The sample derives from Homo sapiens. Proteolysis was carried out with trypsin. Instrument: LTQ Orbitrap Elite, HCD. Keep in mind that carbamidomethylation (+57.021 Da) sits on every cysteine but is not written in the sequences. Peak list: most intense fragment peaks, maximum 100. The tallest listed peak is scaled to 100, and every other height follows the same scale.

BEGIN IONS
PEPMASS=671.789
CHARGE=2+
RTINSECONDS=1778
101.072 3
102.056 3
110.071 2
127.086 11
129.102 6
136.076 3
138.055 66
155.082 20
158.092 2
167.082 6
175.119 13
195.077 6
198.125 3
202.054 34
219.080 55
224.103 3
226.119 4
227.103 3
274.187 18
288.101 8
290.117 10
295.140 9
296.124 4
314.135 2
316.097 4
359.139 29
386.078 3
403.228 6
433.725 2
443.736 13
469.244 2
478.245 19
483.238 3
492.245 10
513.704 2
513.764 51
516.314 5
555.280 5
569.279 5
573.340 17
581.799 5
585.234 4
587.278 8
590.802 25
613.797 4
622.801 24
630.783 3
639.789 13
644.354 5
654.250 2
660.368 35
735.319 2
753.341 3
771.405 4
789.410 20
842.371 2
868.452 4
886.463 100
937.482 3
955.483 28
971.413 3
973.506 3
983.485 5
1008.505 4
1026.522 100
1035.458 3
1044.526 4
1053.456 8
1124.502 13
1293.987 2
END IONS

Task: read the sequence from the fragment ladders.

The 2+ precursor at m/z 671.789 corresponds to a neutral mass of 1341.563 Da.

y ladder as read from the C-terminus, with water plus a proton (19.018) as the base:
y1 175.119: +156.101 = R
y2 274.187: +99.068 = V
y3 403.228: +129.041 = E
y4 516.314: +113.086 = L/I
y5 573.340: +57.026 = G
y6 660.368: +87.028 = S
y7 789.410: +129.042 = E
y8 886.463: +97.053 = P
y9 1053.456: +166.993 = S(+79.97)
y10 1124.502: +71.046 = A
Gap between the last y ion and the whole peptide (MH+): 218.07 = tentatively A + M(+15.99), or M + S, order unknown

The b-ion series, read from the N-terminus, with a start of 1.007 (one proton):
b2 219.080: +218.073 = tentatively A + M(+15.99), or M + S, order unknown
b3 290.117: +71.037 = A

Partial sequence: (218.073 Da)AS(ph)PESGLEVR. Read L as L or I.

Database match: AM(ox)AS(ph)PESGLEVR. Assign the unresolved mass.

Gap 218.073 -> AM(ox) (218.073)
The whole peptide comes to 1341.564 Da, against 1341.563 measured.

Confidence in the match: very high
Annotated peaks: y1 +R at 175.119, y2 +V at 274.187, y3 +E at 403.228, y4 +L at 516.314, y5 +G at 573.340, y6 +S at 660.368, y7 +E at 789.410, y8 +P at 886.463, y8^2+ at 443.736, y9 +S(ph) at 1053.456, y10 +A at 1124.502, b2 +AM(ox) at 219.080, b3 +A at 290.117, y1-NH3 at 158.092, y7-H2O at 771.405, y8-H2O at 868.452, y9-H3PO4 at 955.483, y9-H2O at 1035.458, y9-H3PO4^2+ at 478.245, y10-H3PO4 at 1026.522, y10-H3PO4^2+ at 513.764, y11-H3PO4^2+ at 587.278, b2-CH4SO at 155.082, b3-CH4SO at 226.119, b4-H3PO4 at 359.139, b6-H3PO4 at 585.234, b9-H3PO4 at 842.371, b10-H3PO4 at 971.413, parent-H3PO4^2+ at 622.801, parent-CH4SO^2+ at 639.789, int PE at 227.103, int PES-H2O at 296.124, int PES at 314.135, int M(ox)AS(ph) at 386.078, Imm-E at 102.056